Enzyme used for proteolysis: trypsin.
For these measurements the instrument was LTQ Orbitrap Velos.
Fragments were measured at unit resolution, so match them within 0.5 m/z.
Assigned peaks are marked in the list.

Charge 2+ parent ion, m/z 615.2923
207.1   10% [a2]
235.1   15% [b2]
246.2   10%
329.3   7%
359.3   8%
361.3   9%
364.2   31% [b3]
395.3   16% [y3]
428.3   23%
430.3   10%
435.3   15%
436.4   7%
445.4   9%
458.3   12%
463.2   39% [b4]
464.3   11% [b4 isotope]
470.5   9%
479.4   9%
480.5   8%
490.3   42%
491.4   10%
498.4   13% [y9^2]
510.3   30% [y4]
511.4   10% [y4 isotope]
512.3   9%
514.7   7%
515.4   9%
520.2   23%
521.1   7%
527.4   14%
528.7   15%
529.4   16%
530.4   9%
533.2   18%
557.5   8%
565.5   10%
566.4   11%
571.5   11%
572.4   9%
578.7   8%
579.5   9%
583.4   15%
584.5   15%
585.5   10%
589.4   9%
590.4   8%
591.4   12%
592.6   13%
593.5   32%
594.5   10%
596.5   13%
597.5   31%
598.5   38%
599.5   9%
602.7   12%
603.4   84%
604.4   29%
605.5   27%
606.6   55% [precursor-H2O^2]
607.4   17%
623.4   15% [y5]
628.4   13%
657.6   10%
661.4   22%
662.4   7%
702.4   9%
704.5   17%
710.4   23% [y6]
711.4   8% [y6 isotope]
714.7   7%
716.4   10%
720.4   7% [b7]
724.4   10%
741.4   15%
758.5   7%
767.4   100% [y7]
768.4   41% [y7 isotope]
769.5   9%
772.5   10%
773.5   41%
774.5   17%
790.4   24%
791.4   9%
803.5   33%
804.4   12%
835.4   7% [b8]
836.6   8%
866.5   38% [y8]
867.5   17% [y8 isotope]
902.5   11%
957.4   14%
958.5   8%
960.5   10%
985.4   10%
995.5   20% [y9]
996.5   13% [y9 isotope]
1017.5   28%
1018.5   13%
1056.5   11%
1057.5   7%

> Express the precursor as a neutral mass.
1228.570 Da, i.e. (m/z − 1.00728) × 2.

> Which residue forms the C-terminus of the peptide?
Arginine, i.e. R.

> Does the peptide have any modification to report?
None to report.

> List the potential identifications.
YAEVGSIDYGR
P(correct): 99%